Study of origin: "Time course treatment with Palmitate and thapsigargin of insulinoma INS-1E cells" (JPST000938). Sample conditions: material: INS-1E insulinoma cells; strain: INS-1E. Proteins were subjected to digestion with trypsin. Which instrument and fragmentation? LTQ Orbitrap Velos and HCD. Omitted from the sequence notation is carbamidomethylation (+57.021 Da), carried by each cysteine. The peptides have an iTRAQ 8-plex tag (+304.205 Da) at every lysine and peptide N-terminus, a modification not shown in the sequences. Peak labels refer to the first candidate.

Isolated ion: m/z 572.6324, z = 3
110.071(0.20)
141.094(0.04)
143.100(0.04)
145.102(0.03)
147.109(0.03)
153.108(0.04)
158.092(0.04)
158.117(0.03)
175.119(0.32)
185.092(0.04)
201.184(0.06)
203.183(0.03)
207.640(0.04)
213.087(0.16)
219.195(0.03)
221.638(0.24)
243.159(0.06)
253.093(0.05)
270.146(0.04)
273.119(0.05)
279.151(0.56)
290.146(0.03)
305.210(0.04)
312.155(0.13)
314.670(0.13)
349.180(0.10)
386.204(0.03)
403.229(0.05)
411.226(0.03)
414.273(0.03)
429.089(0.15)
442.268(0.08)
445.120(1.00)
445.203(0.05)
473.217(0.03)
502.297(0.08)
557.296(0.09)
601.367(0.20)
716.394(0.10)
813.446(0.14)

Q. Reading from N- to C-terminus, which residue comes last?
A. Arginine, i.e. R.

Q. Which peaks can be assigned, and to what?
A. {"y1": 175.119, "y2": 290.146, "y3": 403.229, "y4": 502.297, "y5": 601.367, "y6": 716.394, "y7": 813.446, "b1": 442.268, "b1^2": 221.638, "b2": 557.296, "b2^2": 279.151, "b3^2": 314.670, "y1-17": 158.092, "y2-17": 273.119, "y3-17": 386.204, "b2-18^2": 270.146, "b4-18^2": 349.180, "a1": 414.273, "int(PD-28)": 185.092, "int(PD)": 213.087, "int(PDV)": 312.155, "int(PDVV)": 411.226, "immonium H": 110.071, "intact tag": 305.210}

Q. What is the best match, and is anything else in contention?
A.
* HDASSTPDVVLDR	99%

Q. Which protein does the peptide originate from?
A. Bifunctional peptidase and arginyl-hydroxylase JMJD5 (Kdm8, Q497B8, Rattus norvegicus), residues 168 to 180.

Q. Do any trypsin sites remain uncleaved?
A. No, none.

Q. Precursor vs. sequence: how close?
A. Theory gives m/z 572.6337; the error is then -2.3 ppm.

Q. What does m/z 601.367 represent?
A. m/z 601.367 is y5: the last 5 residues (VVLDR), charge 1+.